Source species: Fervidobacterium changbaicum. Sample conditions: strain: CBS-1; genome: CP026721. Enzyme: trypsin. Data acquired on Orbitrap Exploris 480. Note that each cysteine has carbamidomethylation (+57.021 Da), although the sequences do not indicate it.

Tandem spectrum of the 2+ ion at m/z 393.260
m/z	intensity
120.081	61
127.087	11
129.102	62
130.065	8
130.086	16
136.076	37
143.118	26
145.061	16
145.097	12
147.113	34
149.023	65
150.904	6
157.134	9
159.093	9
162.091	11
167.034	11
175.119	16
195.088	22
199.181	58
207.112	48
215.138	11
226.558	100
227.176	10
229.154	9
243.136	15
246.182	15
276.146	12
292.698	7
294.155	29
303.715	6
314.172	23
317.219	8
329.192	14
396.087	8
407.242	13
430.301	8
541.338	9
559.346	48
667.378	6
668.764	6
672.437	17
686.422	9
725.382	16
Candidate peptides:
1. LIELAVK, 90%
2. LLEIGIK, 10%
More than one sequence is compatible with the scan.
Chemical formula: C37H68N8O10
Theoretical neutral mass: 784.5058 Da
Bond coverage: 6 of 6
Protein: Large ribosomal subunit protein uL13 (rplM, A0ABX5QTZ7)
Location: 104-110
Precursor neutral mass: 784.505 Da
Order taken from the database: none
Labelled peaks for the first candidate: y1 (147.113), y2 (246.182), y3 (317.219), y4 (430.301), y5 (559.346), y6 (672.437), b2 (227.176), y1-H2O (129.102), y1-NH3 (130.086), y2-NH3 (229.154), y5-H2O (541.338), a2 (199.181), internal ELA (314.172)